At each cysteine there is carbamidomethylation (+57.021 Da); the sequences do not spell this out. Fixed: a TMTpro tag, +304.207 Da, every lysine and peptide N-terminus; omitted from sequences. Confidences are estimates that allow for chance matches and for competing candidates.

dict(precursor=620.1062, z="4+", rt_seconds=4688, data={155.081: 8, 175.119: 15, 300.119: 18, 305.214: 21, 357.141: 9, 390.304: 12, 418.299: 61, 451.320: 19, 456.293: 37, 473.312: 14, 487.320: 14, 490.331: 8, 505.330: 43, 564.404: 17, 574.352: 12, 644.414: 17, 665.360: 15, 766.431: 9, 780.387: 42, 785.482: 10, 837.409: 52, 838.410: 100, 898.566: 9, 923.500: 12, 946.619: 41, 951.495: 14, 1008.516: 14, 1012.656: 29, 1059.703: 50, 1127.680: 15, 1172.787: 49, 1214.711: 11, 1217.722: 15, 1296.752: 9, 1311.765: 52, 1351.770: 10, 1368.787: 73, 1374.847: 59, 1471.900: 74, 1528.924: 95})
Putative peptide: LSCDGLGPSDLLGKPLAR (prob. 90%)
PTMs: only the fixed ones; Formula: C96[13C]14H187N25[15N]4O32S; Calculated monoisotopic mass: 2476.3969 Da; Precursor mass error: -0.5 ppm; Explained intensity: 30%; From protein: cGMP-dependent 3',5'-cyclic phosphodiesterase (Pde2a, Q01062); Protein positions: 108-125
Marked peaks: 418.299 (b1) | 837.409 (b5) | 505.330 (b2) | 780.387 (b4) | 456.293 (y4) | 305.214 (intact tag) | 300.119 (int(PSD)) | 175.119 (y1) | 665.360 (b3) | 473.312 (y6++) | 487.320 (b2-H2O) | 390.304 (a1) | 357.141 (int(GPSD))

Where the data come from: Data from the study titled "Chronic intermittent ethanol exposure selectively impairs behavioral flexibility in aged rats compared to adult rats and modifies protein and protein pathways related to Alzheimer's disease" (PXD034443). This one is from Rattus norvegicus. Sample details: material: hippocampus; time: aged (70 weeks old at start); tmt mix: ethanol gavage and water gavage rats; fraction: 12. Digestion enzyme: trypsin. The measurements were made on Q Exactive HF.